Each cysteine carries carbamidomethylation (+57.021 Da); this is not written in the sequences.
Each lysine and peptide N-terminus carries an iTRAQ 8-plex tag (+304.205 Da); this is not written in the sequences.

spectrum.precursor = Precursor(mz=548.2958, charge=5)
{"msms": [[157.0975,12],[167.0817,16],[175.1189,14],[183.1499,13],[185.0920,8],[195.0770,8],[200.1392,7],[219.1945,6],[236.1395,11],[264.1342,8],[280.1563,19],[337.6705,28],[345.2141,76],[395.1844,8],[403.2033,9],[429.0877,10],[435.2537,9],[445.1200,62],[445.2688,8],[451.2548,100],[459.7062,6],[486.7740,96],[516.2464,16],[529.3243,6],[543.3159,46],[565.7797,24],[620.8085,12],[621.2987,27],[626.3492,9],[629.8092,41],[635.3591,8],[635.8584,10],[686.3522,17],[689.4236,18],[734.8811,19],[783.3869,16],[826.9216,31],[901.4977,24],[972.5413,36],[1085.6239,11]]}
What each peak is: y1 175.12, y3 403.20, y4++ 280.16, y5++ 337.67, y6++ 395.18, y7++ 459.71, y8++ 516.25, y9++ 565.78, y10++ 629.81, y11++ 686.35, y12++ 734.88, y14++ 826.92, b3 689.42, b3++ 345.21, b5 901.50, b5++ 451.25, b6 972.54, b6++ 486.77, b7 1085.62, b7++ 543.32, b9++ 635.36, y10-H2O++ 620.81, y10-NH3++ 621.30, b9-H2O++ 626.35, int. PS-CO 157.10, int. PS-H2O 167.08, int. PS 185.09, b9++ isotope 635.86
Peptide: RLDPDAIPSPIQVIEDDRNNR
Confidence: uncertain, 50%
Could also be: RIDPDAIPSPIQVIEDDRNNR (uncertain, 50%)
Mass alone cannot separate the I and L versions.
Measured neutral mass: 2736.443 Da

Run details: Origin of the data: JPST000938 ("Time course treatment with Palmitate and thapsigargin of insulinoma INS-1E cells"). The sample was taken from Rattus rattus. Experimental condition: material: INS-1E insulinoma cells; strain: INS-1E. The protein sample was treated with trypsin for digestion. Fragmentation: HCD; instrument: LTQ Orbitrap Velos.